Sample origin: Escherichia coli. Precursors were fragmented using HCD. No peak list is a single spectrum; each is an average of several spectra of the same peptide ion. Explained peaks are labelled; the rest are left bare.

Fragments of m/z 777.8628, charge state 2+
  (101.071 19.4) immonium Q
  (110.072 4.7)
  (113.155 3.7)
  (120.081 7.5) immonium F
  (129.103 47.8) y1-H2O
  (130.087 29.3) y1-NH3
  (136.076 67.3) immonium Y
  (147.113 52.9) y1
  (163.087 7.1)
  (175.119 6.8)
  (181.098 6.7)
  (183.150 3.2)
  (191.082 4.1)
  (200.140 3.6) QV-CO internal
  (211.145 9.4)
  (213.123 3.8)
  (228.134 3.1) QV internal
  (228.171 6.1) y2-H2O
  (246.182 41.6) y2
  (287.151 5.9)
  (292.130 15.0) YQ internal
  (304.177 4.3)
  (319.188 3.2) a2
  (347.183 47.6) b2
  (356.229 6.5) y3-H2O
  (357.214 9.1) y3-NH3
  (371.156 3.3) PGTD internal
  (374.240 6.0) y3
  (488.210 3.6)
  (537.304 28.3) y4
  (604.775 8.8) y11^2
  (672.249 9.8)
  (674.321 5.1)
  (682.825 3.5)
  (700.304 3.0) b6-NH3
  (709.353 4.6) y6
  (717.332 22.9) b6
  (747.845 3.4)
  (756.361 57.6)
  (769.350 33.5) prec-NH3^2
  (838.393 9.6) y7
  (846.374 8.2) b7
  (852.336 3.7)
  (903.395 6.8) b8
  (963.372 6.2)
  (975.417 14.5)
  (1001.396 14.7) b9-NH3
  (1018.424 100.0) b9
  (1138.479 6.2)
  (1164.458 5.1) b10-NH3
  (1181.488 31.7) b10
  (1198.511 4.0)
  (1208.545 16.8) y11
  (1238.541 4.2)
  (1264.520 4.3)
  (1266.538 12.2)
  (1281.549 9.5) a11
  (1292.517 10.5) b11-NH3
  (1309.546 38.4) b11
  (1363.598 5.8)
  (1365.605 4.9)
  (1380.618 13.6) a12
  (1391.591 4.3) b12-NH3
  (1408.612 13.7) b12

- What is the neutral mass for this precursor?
  By the relation M = (m/z − 1.00728) × 2, M is 1553.711 Da.

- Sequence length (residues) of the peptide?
  A total of 13 residues.

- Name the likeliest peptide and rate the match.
    FR[+43.0058]PGTDEGDYQVK | 99%